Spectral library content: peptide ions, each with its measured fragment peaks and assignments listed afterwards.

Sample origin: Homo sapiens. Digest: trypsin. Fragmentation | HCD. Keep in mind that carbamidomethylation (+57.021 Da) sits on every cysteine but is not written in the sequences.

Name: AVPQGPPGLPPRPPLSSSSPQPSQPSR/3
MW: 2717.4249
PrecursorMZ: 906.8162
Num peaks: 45
115.087 22
143.118 40 a2
171.113 19 b2
198.124 26 internal-PQ-CO
226.119 197 internal-PQ
283.140 70 internal-PQG
302.378 12
354.177 17
359.204 12 y3
380.193 10 internal-PQGP
422.241 24
448.733 21 y8++
453.246 38 b5
619.357 16 a7
630.325 19 b7-NH3
647.350 74 b7
671.352 29 y6
756.070 177
775.076 27
776.391 15 y15++
812.090 17
817.459 28 b9
817.761 11 y24+++
818.447 14
821.091 39
826.947 16
838.435 26
844.127 32
844.443 107
850.118 999 y25+++
851.434 17
883.146 14
896.463 31 y8
902.965 11 y17++
939.491 12
951.496 366 y18++
1008.044 17 y19++
1036.548 27 y20++
1085.075 96 y21++
1133.609 150 y22++
1135.080 22
1162.119 315 y23++
1163.092 104
1226.148 24 y24++
1274.660 72 y25++
Match probability: 99%

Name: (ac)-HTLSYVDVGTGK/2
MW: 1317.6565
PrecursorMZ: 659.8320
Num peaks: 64
102.054 129
110.071 346 Imm-H
120.080 135
129.102 385 y1-H2O
130.085 238 y1-NH3
136.075 239 Imm-Y
147.113 490 y1
152.082 999 a1
159.091 195
173.128 123 internal-LS-CO
176.294 66
180.075 68 b1
185.127 119
186.123 102 y2-H2O
196.531 67
201.122 100 internal-LS
204.134 295 y2
212.463 70
215.138 270 internal-TL
221.261 62
241.622 77
243.133 189
245.104 63
248.161 102
253.128 195 a2
260.198 72
263.113 195 b2-H2O
281.124 343 b2
294.180 159
298.212 256
305.181 109 y3
336.641 61
356.458 63
361.242 73
362.208 317 y4
362.247 91
376.201 67 b3-H2O
385.304 61
423.216 62
430.708 68
461.273 311 y5
485.277 73
549.017 63
576.307 161 y6
626.308 67
644.316 92 b5
743.386 79 b6
838.436 112 y8
840.402 158 b7-H2O
846.470 64
858.398 354 b7
859.427 68
876.448 70
925.472 256 y9
957.067 77
957.488 85
1038.561 415 y10
1039.582 137
1077.724 68
1118.568 110
1121.614 138
1139.585 428 y11
1149.616 129
1192.036 102
Match probability: 99%

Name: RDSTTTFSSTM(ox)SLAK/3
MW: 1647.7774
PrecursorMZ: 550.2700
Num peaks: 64
120.081 999 Imm-F
129.066 49
129.102 57 y1-H2O
130.086 50 y1-NH3
147.113 63 y1
167.081 34
201.123 32 y2-NH3
207.112 53 internal-FS-CO
218.150 81 y2
221.129 81 internal-TF-CO
235.106 52 internal-FS
239.095 79
249.125 38 internal-TF
263.124 70
272.130 40
286.643 32
295.103 29
299.651 73
313.648 161
322.653 168 b6-H2O++
333.676 39 y6++
360.176 61
368.187 31 y7-H2O++
369.120 37
373.185 114
396.187 63 b7-H2O++
418.265 90 y4
442.203 63 b4-H2O
448.708 57 b8++
460.215 117 b4
494.234 65
501.300 38 y5-CH4SO
517.234 64
533.266 52 a5
538.257 29
543.253 307 b5-H2O
561.262 269 b5
565.301 113 y5
590.286 39
600.273 51
602.353 75 y6-CH4SO
618.284 204
634.315 137 a6
644.299 630 b6-H2O
662.309 836 b6
666.349 216 y6
676.327 40
689.383 170 y7-CH4SO
700.335 69
709.377 54
753.380 359 y7
765.356 34
776.413 273 y8-CH4SO
781.383 145 a7
804.391 100
805.385 50
809.377 264 b7
822.400 47 y8-H2O
840.412 619 y8
842.406 67
878.400 62 b8-H2O
896.407 84 b8
923.483 65 y9-CH4SO
987.480 140 y9
Match probability: 90%

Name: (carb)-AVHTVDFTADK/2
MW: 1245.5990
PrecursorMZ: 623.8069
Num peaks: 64
120.081 116 Imm-F
129.102 503 y1-H2O
130.086 360 y1-NH3
136.076 88
143.118 90
147.113 594 y1
166.061 64
173.128 63 internal-TV-CO
175.119 93
183.149 94
201.123 73 internal-TV
214.119 61 b2
226.119 137
237.135 207 internal-VH
239.114 335 internal-HT
244.129 139 y2-H2O
262.140 660 y2
288.119 82 internal-TAD
290.161 85
293.113 80
308.172 170
316.151 138 y3-NH3
323.182 105 a3
333.177 335 y3
334.152 68
338.183 79 internal-VHT
346.140 68 internal-DFT-H2O
351.178 402 b3
364.151 162 internal-DFT
408.199 84
409.220 76
434.224 262 y4
435.196 116
452.225 285 b4
453.208 163 internal-HTVD
508.246 583 y9-H2O++
517.251 621 y9++
533.282 143 b5-H2O
551.292 75 b5
557.781 99 y10-H2O++
563.285 64 y5-H2O
581.292 390 y5
593.300 83
600.281 85
602.302 147
606.284 61
614.800 63 precursor-H2O++
615.298 65 precursor-NH3++
649.295 64
666.320 269 b6
683.314 107
696.320 303 y6
701.326 65
754.351 113
772.359 73
795.388 411 y7
813.389 138 b7
869.378 125
878.422 134 y8-H2O
887.391 149
896.435 999 y8
906.417 80
1015.483 141 y9-H2O
1033.494 328 y9
Match probability: 99%

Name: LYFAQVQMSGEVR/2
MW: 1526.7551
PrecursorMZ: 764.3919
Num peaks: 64
120.082 287 Imm-F
129.103 28
136.077 621 Imm-Y
169.134 57
175.120 179 y1
183.114 27
191.119 91 internal-FA-CO
199.127 34
200.104 116 internal-AQ
215.140 30
219.114 156 internal-FA
227.122 34
228.135 80 internal-QV
234.146 32
236.141 29
249.161 986 a2
257.163 24 y2-NH3
274.189 261 y2
277.156 888 b2
283.146 121 internal-YF-CO
284.011 62
299.173 56 internal-AQV
311.142 116 internal-YF
313.025 55
314.172 31
339.168 56
347.173 312 internal-FAQ
379.203 57
382.179 88 internal-YFA
418.246 28
424.225 323 b3
443.144 28
444.248 97
446.242 58 internal-FAQV
460.255 206 y4
487.260 31
495.262 76 b4
508.259 95 y9-H2O++
509.993 74
510.238 25 internal-YFAQ
514.188 32
547.287 371 y5
623.321 60 b5
678.327 444 y6
686.353 100
722.388 64 b6
788.374 78 y7-H2O
789.368 118
806.387 999 y7
848.458 26
870.415 23
876.422 67
905.456 797 y8
940.462 26
989.504 27
1015.504 56 y9-H2O
1016.491 162 y9-NH3
1033.515 528 y9
1087.540 24
1089.526 23
1102.581 56
1104.552 559 y10
1251.621 448 y11
1414.664 23
Match probability: 99%